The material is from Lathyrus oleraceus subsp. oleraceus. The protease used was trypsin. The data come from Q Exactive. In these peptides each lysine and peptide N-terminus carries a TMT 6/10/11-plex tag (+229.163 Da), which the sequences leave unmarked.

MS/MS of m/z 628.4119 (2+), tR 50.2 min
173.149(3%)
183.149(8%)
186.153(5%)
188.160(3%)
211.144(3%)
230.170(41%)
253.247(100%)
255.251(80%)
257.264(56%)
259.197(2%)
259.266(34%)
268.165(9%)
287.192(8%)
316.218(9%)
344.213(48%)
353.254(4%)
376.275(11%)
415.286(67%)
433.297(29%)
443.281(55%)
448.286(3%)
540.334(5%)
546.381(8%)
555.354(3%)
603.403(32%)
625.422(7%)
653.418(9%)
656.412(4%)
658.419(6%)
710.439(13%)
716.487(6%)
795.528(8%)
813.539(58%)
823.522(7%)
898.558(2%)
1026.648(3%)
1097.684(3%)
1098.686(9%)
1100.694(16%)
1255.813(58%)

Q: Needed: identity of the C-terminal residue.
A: Lysine, symbol K.

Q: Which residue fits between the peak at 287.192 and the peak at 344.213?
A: The separation is 57.021, consistent with glycine (G) at residue mass 57.021.

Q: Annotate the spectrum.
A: internal PI-CO at 183.149, internal PI at 211.144, whole tag at 230.170, a(1) at 259.197, internal PIG at 268.165, b(1) at 287.192, a(2) at 316.218, b(2) at 344.213, y(1) at 376.275, a(3) at 415.286, y(2) at 433.297, b(3) at 443.281, b(4) at 540.334, y(3) at 546.381, y(4) at 603.403, a(5) at 625.422, b(5) at 653.418, b(6) at 710.439, y(5) at 716.487, a(7) at 795.528, y(6) at 813.539, b(7) at 823.522, p at 1255.813

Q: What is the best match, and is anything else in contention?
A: GGVPIGIGK
Reliability: 99%

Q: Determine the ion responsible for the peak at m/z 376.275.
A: The annotation at m/z 376.275 is y(1), which stands for the last residue (K), charge 1+.

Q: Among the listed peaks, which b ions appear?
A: b1, b2, b3, b4, b5, b6 and b7.